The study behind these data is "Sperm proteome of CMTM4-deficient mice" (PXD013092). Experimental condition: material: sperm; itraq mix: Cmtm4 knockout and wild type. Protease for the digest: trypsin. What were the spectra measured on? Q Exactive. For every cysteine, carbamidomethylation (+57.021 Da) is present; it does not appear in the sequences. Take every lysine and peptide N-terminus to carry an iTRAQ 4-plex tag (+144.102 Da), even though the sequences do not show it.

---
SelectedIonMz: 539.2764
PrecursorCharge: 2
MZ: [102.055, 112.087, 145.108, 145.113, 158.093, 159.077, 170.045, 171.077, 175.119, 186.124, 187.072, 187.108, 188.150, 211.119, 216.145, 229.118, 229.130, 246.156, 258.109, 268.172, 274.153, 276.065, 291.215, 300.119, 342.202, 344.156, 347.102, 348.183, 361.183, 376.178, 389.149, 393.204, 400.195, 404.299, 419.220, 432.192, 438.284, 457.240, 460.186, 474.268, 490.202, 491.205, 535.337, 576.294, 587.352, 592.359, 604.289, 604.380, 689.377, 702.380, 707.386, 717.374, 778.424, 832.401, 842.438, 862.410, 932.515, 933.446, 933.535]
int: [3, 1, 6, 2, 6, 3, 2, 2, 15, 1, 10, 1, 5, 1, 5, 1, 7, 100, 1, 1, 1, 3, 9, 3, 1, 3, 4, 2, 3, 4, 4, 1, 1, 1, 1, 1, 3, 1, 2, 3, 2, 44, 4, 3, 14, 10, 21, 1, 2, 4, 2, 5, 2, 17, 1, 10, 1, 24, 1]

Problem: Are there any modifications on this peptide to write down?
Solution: No, none.

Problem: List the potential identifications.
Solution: ACDLLDAR
Confidence in the match: 99%
Competing matches: none found

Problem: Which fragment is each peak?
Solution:
| m/z | ion |
|---|---|
| 112.087 | imm(R-NH3) |
| 145.108 | cleaved tag |
| 158.093 | y1-NH3 |
| 159.077 | internal DA-CO |
| 175.119 | y1 |
| 187.072 | internal DA |
| 188.150 | a1 |
| 216.145 | b1 |
| 229.118 | internal DL |
| 229.130 | y2-NH3 |
| 246.156 | y2 |
| 276.065 | internal CD |
| 342.202 | internal DLL |
| 344.156 | y3-NH3 |
| 348.183 | a2 |
| 361.183 | y3 |
| 376.178 | b2 |
| 389.149 | internal CDL |
| 457.240 | y4-NH3 |
| 474.268 | y4 |
| 491.205 | b3 |
| 576.294 | a4 |
| 587.352 | y5 |
| 604.289 | b4 |
| 689.377 | a5 |
| 702.380 | y6 |
| 717.374 | b5 |
| 832.401 | b6 |
| 862.410 | y7 |

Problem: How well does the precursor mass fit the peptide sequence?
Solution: Using the theoretical m/z of 539.2776, one obtains an error of -2.2 ppm.

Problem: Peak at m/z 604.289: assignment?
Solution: Identity of m/z 604.289: b4 - the first 4 residues (ACDL), charge 1+.

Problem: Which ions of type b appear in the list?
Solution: b1, b2, b3, b4, b5 and b6.

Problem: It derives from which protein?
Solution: Aldo-keto reductase family 1 member B7 (Akr1b7, P21300), residues 298 to 305.